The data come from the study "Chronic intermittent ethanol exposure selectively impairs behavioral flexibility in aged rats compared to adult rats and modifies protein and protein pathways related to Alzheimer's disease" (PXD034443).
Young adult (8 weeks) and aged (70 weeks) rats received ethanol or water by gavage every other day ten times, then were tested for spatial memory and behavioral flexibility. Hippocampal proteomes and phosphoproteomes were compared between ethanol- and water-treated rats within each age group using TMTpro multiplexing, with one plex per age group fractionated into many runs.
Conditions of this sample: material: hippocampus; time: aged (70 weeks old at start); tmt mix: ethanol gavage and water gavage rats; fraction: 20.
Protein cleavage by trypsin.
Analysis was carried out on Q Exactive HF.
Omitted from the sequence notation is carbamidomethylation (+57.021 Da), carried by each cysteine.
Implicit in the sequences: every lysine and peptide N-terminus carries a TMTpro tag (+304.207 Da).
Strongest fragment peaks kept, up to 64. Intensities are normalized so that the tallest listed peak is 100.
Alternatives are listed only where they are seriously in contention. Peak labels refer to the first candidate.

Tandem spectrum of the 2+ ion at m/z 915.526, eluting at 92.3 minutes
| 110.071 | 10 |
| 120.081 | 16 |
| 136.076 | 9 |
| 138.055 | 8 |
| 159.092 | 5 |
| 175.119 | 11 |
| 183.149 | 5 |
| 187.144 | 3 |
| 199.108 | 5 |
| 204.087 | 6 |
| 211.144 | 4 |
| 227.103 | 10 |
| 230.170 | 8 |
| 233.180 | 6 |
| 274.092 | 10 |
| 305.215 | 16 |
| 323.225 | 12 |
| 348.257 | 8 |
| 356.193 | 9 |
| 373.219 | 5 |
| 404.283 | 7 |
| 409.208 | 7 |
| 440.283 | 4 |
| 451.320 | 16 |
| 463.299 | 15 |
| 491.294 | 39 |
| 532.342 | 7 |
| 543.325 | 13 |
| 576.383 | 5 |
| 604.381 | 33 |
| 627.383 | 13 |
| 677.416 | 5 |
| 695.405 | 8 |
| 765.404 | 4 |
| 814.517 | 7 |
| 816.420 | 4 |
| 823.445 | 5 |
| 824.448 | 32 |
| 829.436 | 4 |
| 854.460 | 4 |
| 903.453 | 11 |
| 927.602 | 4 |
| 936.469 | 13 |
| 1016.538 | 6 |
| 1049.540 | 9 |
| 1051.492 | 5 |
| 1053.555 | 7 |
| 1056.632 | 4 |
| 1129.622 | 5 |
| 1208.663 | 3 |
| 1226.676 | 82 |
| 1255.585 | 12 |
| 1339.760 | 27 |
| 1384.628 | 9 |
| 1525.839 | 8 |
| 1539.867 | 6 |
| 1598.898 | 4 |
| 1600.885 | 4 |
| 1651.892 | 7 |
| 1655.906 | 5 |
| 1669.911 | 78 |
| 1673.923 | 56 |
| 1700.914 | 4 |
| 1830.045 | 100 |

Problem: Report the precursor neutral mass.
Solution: With 1.00728 as the proton mass, (m/z − 1.00728) × 2 = 1829.037 Da.

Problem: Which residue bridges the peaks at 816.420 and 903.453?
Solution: For a gap of 87.033, the match is serine (S), with residue mass 87.032.

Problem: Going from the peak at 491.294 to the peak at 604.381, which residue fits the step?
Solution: Here the gap is 113.087, a match for leucine or isoleucine (L/I) with its residue mass of 113.084.

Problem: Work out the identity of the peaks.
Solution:
159.092,imm. W
175.119,y1
305.215,whole tag
356.193,y3-NH3
373.219,y3
463.299,a1
491.294,b1
543.325,y5
576.383,a2
604.381,b2
814.517,b4
816.420,y8
903.453,y9
927.602,b5
1016.538,y10
1129.622,y11
1208.663,y12-H2O
1226.676,y12
1339.760,y13
1830.045,p

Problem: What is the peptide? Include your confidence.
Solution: WLPLISGSEGLPTR
Chance of being right: 99%
Competing matches: none found